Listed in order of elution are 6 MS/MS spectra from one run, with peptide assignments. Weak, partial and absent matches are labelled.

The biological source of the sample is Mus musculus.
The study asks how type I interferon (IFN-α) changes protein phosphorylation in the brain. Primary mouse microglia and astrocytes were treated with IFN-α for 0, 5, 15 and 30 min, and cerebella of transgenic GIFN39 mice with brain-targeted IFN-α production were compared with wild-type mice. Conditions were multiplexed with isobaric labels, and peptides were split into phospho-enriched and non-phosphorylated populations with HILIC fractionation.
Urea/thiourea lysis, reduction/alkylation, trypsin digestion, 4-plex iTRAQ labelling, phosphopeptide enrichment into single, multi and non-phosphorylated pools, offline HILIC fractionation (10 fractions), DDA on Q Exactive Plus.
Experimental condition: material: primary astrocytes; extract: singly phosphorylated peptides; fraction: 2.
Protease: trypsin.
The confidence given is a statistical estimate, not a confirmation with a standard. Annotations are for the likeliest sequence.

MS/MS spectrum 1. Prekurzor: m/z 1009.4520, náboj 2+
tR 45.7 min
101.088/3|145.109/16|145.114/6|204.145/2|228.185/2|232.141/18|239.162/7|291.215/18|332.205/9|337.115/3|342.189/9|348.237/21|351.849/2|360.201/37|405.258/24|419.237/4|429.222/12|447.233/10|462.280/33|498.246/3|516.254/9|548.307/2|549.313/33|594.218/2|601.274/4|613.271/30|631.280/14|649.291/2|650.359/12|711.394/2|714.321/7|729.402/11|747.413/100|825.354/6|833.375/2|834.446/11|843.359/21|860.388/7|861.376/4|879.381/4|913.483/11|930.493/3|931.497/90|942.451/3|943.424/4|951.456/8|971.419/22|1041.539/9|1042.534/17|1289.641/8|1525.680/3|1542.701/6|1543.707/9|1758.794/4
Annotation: y1 at 291.215; y2 at 348.237; y3 at 405.258; y4 at 462.280; y5 at 549.313; y6 at 650.359; y7 at 747.413; y8 at 834.446; y9 at 931.497; y12 at 1289.641; b1 at 232.141; b2 at 360.201; b3 at 447.233; y7-H2O at 729.402; y9-H2O at 913.483; y10-H2O at 1041.539; y10-NH3 at 1042.534; b2-H2O at 342.189; b3-H2O at 429.222; b4-H3PO4 at 516.254; b5-H3PO4 at 631.280; b7-H3PO4 at 861.376; a1 at 204.145; a2 at 332.205; a3 at 419.237; cleaved tag at 145.109
Rank 1: [+144.1021]-SQSS[+79.9663]DTEQPSPTSGGGK[+144.1021], 80% or [+144.1021]-SQSSDT[+79.9663]EQPSPTSGGGK[+144.1021], 15%
Taxon: Mus musculus

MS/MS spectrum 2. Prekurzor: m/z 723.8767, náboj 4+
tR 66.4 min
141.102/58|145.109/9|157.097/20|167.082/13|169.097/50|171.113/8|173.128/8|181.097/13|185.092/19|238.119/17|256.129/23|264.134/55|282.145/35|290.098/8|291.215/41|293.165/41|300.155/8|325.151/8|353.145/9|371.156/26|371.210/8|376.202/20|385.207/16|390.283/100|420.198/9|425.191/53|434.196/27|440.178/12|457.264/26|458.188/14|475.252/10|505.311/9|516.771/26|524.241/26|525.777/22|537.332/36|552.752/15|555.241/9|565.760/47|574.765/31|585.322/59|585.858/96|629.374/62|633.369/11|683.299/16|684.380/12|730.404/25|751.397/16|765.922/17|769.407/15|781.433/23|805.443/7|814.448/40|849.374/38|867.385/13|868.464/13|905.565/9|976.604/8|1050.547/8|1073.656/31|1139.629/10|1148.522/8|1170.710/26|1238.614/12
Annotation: y1 at 291.215; y2 at 390.283; y3 at 505.311; y4 at 633.369; y5 at 905.565; y6 at 976.604; y7 at 1073.656; y7²⁺ at 537.332; y8 at 1170.710; y8²⁺ at 585.858; y9²⁺ at 629.374; y11²⁺ at 730.404; y12²⁺ at 765.922; y13²⁺ at 814.448; b3 at 555.241; b4 at 683.299; b6 at 867.385; b6²⁺ at 434.196; y13-H2O²⁺ at 805.443; b3-H3PO4 at 457.264; b4-H3PO4 at 585.322; b4-H3PO4²⁺ at 293.165; b6-H3PO4 at 769.407; b6-H2O at 849.374; b6-H3PO4²⁺ at 385.207; b6-H2O²⁺ at 425.191; b8-H2O²⁺ at 524.241; b9-H2O at 1148.522; b9-H2O²⁺ at 574.765; internal-PA-CO at 141.102; internal-PS-CO at 157.097; internal-PS-H2O at 167.082; internal-PA at 169.097; internal-PS at 185.092; internal-PAS-H2O at 238.119; internal-PAS at 256.129; internal-PSP-H2O at 264.134; internal-PSP at 282.145; internal-SDS at 290.098; internal-PTT at 300.155; internal-PASD at 371.156; internal-PASDS at 458.188; internal-PAK[+144.1021]QD at 684.380; internal-PPAK[+144.1021]QD at 781.433; cleaved tag at 145.109
Rank 1: [+144.1021]-RSS[+79.9663]QPSPTTVPASDSPPAK[+144.1021]QDVK[+144.1021], 55% or [+144.1021]-RS[+79.9663]SQPSPTTVPASDSPPAK[+144.1021]QDVK[+144.1021], 45%
Taxon: Mus musculus

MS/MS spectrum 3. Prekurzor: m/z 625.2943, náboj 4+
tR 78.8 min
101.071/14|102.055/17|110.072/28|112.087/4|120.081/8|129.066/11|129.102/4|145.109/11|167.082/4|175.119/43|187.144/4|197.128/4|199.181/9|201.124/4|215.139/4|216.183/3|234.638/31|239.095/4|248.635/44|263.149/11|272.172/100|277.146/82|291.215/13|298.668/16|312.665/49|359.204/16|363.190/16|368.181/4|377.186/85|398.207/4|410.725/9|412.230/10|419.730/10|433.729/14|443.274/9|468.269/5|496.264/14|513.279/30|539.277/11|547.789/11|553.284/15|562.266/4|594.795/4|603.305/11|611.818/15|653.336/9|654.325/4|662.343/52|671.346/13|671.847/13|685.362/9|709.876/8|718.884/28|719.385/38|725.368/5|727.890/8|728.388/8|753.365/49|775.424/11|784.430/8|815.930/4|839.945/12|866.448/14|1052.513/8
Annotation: y1 at 175.119; y2 at 272.172; y10²⁺ at 562.266; b2 at 359.204; b3 at 496.264; b3²⁺ at 248.635; b4 at 553.284; b4²⁺ at 277.146; b5²⁺ at 312.665; b6 at 753.365; b6²⁺ at 377.186; b7 at 866.448; b7²⁺ at 433.729; y4-H3PO4 at 412.230; y7-H3PO4 at 685.362; y10-H3PO4²⁺ at 513.279; b6-H2O²⁺ at 368.181; a1 at 216.183; a3 at 468.269; a6 at 725.368; internal-GA at 129.066; internal-IT-CO at 187.144; internal-IT-H2O at 197.128; internal-IT at 215.139; immonium Q at 101.071; immonium E at 102.055; immonium H at 110.072; immonium R-NH3 at 112.087; cleaved tag at 145.109
Rank 1: [+144.1021]-VDHGAEIITQS[+79.9663]PSRSSVAS[+79.9663]PR, 80% or [+144.1021]-VDHGAEIIT[+79.9663]QSPSRSSVAS[+79.9663]PR, 15%
Taxon: Mus musculus

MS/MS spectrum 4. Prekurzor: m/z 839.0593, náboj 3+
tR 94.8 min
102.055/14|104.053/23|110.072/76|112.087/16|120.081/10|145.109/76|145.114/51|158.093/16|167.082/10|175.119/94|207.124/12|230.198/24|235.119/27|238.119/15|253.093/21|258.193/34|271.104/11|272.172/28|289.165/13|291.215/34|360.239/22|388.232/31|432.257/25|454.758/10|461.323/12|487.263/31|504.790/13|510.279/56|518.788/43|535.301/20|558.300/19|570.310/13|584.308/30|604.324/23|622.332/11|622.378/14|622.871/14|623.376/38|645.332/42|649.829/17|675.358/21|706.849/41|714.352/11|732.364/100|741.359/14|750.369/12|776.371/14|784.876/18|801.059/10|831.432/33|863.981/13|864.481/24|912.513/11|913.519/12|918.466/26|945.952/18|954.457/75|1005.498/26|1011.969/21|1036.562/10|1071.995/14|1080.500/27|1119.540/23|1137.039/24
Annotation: y1 at 175.119; y4 at 432.257; b1 at 258.193; b3 at 510.279; b6²⁺ at 454.758; b7 at 1036.562; b7²⁺ at 518.788; b8²⁺ at 584.308; b9²⁺ at 649.829; b10²⁺ at 706.849; b11²⁺ at 750.369; y1-NH3 at 158.093; y6-H3PO4 at 558.300; y7-H3PO4 at 645.332; y8-H3PO4 at 732.364; y9-H3PO4 at 831.432; y10-H3PO4 at 918.466; y11-H3PO4 at 1005.498; y12-H3PO4 at 1119.540; y18-H3PO4²⁺ at 954.457; y19-H3PO4²⁺ at 1011.969; y20-H3PO4²⁺ at 1080.500; b11-H2O²⁺ at 741.359; b12-H2O²⁺ at 784.876; a1 at 230.198; internal-HD at 253.093; immonium E at 102.055; immonium M at 104.053; immonium H at 110.072; immonium R-NH3 at 112.087; cleaved tag at 145.109
Rank 1: [+144.1021]-IHDLREQMMNSSVSSGS[+79.9663]GSLR, 90%
Bond coverage: 10 of 20; Taxon: Mus musculus; Stretches of unproven order: H2-D3, L4-E6, S12-S17, G18-L20

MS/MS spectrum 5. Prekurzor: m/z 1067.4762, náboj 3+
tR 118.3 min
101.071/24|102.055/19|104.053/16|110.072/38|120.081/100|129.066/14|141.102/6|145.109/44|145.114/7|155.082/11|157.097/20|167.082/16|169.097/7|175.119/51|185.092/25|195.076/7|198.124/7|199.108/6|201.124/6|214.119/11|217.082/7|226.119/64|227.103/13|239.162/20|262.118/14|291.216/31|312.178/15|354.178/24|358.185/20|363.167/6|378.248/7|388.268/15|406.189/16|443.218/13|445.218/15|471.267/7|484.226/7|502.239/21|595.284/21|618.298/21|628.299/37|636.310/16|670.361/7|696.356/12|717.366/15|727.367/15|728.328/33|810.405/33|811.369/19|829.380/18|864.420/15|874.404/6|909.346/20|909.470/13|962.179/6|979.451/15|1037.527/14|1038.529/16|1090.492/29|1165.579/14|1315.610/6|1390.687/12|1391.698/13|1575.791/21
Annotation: y1 at 175.119; y2 at 312.178; y3 at 443.218; y5 at 628.299; y6 at 727.367; y7 at 874.404; y7-CH4SO at 810.405; y8-CH4SO at 909.470; y9-CH4SO at 1037.527; b3-H3PO4 at 358.185; b4-H3PO4 at 445.218; b5-H3PO4 at 502.239; b7-H3PO4 at 728.328; b8-H3PO4 at 829.380; b8-H2O at 909.346; b10-H3PO4 at 1090.492; internal-PQQ at 354.178; internal-TFN at 363.167; immonium Q at 101.071; immonium E at 102.055; immonium M at 104.053; immonium H at 110.072; immonium F at 120.081; cleaved tag at 145.109; y9-CH4SO iso1 at 1038.529
Rank 1: [+144.1021]-S[+79.9663]GSSGPETFNVGSMPSPQQQVM[+15.9949]VGQMHR, 40% or [+144.1021]-SGS[+79.9663]SGPETFNVGSMPSPQQQVM[+15.9949]VGQMHR, 35% or [+144.1021]-SGSS[+79.9663]GPETFNVGSMPSPQQQVM[+15.9949]VGQMHR, 15%
Taxon: Mus musculus

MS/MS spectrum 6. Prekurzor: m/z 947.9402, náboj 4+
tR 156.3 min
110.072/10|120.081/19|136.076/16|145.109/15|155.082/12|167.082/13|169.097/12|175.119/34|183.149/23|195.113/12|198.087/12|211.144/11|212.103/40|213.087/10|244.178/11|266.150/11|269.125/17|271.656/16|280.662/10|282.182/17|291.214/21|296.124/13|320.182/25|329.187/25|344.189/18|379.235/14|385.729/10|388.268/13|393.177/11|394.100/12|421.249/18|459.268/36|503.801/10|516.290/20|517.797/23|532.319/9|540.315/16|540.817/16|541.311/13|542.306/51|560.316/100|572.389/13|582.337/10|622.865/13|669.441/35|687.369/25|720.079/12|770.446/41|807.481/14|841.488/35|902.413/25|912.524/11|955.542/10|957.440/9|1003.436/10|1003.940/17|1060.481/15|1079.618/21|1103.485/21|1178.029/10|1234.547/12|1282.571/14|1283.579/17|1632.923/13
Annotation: y1 at 175.119; y6 at 687.369; y6²⁺ at 344.189; b1 at 244.178; b3 at 459.268; b4 at 560.316; b6 at 770.446; b7 at 841.488; b8 at 912.524; y16-H3PO4²⁺ at 902.413; y18-H3PO4²⁺ at 1003.436; y23-H3PO4²⁺ at 1282.571; b4-H2O at 542.306; a4 at 532.319; internal-GPN at 269.125; internal-PIA at 282.182; immonium F at 120.081; immonium Y at 136.076; cleaved tag at 145.109; y18-H3PO4²⁺ iso1 at 1003.940
Rank 1: [+144.1021]-VSQTPIAAGTGPNFSLSDLESSSYYSMS[+79.9663]PGAMRR, 45% or [+144.1021]-VSQTPIAAGTGPNFSLSDLES[+79.9663]SSYYSMSPGAMRR, 15% or [+144.1021]-VSQTPIAAGTGPNFSLSDLESS[+79.9663]SYYSMSPGAMRR, 10% or [+144.1021]-VSQTPIAAGTGPNFSLSDLESSS[+79.9663]YYSMSPGAMRR, 10%